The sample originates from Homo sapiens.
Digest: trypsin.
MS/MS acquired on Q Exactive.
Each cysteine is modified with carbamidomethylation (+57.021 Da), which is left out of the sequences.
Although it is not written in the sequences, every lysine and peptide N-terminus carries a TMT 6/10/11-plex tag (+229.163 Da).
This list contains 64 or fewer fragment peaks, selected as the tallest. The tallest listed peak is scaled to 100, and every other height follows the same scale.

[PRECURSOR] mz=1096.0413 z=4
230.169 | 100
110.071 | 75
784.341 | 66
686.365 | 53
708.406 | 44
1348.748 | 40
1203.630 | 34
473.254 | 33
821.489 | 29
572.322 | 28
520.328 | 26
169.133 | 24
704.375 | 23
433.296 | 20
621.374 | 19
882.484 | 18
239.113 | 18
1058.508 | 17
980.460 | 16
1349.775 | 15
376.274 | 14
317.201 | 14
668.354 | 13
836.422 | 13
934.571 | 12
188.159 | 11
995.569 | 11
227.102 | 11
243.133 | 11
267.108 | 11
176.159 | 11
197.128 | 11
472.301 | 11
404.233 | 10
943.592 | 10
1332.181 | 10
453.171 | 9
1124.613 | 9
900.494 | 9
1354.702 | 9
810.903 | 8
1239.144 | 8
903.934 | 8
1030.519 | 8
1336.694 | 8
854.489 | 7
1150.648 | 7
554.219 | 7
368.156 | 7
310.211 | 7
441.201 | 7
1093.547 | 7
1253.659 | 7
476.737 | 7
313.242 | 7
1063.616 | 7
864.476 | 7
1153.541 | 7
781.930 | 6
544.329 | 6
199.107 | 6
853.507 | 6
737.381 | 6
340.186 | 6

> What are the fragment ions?
whole tag 230.169; imm. H 110.071; b5 784.341; b5-H3PO4 686.365; y5 708.406; y11 1348.748; y18++ 1203.630; b3-H3PO4 473.254; y6 821.489; b4-H3PO4 572.322; y3 520.328; int PV-CO 169.133; y2 433.296; y4 621.374; b7-H3PO4 882.484; int TH 239.113; b7 980.460; y1 376.274; b1 317.201; y7 934.571; b8-H3PO4 995.569; int LE 243.133; int HE 267.108; int PV 197.128; b2 404.233; y21++ 1332.181; int HEGE 453.171; b9-H3PO4 1124.613; b11-H3PO4 1354.702; b13-H3PO4++ 810.903; y19++ 1239.144; b15-H3PO4++ 903.934; y9 1150.648; int ETH 368.156; int PVL 310.211; b8 1093.547; b10-H3PO4 1253.659; y8 1063.616; int PT 199.107; y12++ 853.507

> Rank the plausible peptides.
SSS[+79.9663]VNPVLEETHEGEAPGCEEQKPTSEILSTSGK [95%]

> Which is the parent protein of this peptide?
Thiamine transporter 2 (SLC19A3, Q9BZV2), residues 210 to 243.